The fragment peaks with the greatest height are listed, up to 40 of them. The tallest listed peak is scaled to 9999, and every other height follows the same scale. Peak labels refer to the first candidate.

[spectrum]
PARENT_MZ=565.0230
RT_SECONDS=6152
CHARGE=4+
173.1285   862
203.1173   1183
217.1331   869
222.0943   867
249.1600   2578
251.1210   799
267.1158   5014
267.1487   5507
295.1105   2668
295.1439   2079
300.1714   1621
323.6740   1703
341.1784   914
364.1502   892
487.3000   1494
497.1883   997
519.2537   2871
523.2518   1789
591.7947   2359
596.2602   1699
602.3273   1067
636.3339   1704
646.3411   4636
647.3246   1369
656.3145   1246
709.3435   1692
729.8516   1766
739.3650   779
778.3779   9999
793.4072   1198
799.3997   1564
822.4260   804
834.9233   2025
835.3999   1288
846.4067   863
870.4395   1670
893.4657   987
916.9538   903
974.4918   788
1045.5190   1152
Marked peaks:
ion	m/z
int MY-CO	267.1158
a2	267.1487
int MY	295.1105
b2	295.1439
y4	487.3000
y13+++	519.2537
y10++	591.7947
y5	602.3273
y11-H2O++	647.3246
y11++	656.3145
y12++	729.8516
y13++	778.3779
b6	799.3997
y14++	834.9233
y8	974.4918
y9	1045.5190
Proposed sequence: FFMYLPFEHAEDKDLQAR
Match confidence: 99%
Modifications: none; Elemental formula: C105H149N25O29S; Monoisotopic mass: 2256.0674 Da; Bonds covered: 10 of 17; Organism: Nematostella vectensis; Stretches of unproven order: M3-Y4, E11-K13, L15-R18
Looks chimeric with: AC(+57.02)QHVILAYLNFDK, charge 3, m/z 564.63; its peaks: b4 497.1883, y4 523.2518, b5 596.2602, y5 636.3339, b6 709.3435, b7 822.4260, y7 870.4395, b8 893.4657

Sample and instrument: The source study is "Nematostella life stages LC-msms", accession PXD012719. Organism: Nematostella vectensis. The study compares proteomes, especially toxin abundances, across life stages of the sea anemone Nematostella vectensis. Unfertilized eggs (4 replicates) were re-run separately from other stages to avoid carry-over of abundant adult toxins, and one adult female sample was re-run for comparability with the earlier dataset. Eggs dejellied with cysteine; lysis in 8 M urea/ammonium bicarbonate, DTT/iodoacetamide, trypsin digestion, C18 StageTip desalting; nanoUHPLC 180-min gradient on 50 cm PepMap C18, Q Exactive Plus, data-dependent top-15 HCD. Protein cleavage by trypsin. Fragmentation method: HCD.